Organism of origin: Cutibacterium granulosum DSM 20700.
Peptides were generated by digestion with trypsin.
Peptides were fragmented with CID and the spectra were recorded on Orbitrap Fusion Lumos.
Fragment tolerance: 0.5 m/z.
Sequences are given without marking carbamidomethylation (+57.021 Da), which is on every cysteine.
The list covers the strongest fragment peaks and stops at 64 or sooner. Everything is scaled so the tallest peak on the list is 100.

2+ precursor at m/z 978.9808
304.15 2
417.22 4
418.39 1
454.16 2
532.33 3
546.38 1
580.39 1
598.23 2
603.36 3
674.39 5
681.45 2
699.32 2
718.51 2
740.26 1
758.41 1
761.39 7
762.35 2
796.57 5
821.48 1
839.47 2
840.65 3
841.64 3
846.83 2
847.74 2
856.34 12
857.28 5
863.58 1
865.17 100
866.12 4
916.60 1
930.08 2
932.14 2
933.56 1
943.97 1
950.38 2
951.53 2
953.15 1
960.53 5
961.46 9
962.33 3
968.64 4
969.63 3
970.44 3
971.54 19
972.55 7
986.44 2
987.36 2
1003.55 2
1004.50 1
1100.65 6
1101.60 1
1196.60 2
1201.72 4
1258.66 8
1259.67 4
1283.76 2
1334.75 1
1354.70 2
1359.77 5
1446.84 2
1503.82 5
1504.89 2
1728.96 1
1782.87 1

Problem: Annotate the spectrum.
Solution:
y2 +ER 304.15
y3 +I 417.22
y4 +D 532.33
y5 +A 603.36
y6 +A 674.39
y7 +S 761.39
y9 +PL 971.54
y10 +E 1100.65
y11 +T 1201.72
y12 +G 1258.66
y13 +T 1359.77
y15 +GS 1503.82
y17^2 +PQ 865.17
b7 699.32
b10 +GTE 986.44
b12 +PL 1196.60
b14 +SA 1354.70
b18 1782.87
b7-H2O 681.45
b9-H2O 839.47
y3 M+1 418.39
y7 M+1 762.35
y9 M+1 972.55
b10 M+1 987.36
y10 M+1 1101.60
y12 M+1 1259.67
y15 M+1 1504.89

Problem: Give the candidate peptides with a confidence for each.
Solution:
  VEPQGSTGTEPLSAADIER [secure, 99%]

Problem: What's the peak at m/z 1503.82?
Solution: That peak, m/z 1503.82, is y15: the last 15 residues (GSTGTEPLSAADIER), charge 1+.

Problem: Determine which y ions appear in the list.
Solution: y2, y3, y4, y5, y6, y7, y9, y10, y11, y12, y13, y15 and y17.